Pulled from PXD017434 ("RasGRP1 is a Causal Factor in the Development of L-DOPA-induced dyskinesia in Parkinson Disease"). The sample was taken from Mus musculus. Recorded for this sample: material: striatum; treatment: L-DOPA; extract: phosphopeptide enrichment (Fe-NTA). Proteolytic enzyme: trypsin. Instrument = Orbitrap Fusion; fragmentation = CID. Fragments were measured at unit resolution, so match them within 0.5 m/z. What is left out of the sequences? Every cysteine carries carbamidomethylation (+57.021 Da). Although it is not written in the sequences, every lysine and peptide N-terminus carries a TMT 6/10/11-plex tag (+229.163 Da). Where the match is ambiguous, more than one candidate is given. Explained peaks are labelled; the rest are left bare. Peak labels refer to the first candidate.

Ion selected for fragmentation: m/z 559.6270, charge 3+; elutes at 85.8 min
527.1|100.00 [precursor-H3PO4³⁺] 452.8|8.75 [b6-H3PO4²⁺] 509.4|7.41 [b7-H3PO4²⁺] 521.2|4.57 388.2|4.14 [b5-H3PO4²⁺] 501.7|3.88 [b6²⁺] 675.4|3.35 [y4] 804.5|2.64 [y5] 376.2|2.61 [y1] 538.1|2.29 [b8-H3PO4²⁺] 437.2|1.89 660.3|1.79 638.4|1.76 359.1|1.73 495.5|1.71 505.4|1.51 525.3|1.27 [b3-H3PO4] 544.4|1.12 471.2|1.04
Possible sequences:
1. EPS(+79.97)LHEIGEK, probability 0.99
Elemental formula: C65[13C]8H120N15[15N]2O25P; Monoisotopic mass: 1675.8588 Da; Error: +0.2 ppm; Intensity explained: 89%; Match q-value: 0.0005; Source protein: Fibroblast growth factor 12 (Fgf12, P61329); Species: Mus musculus; Residues the ladder does not order: E1-H5, I7-E9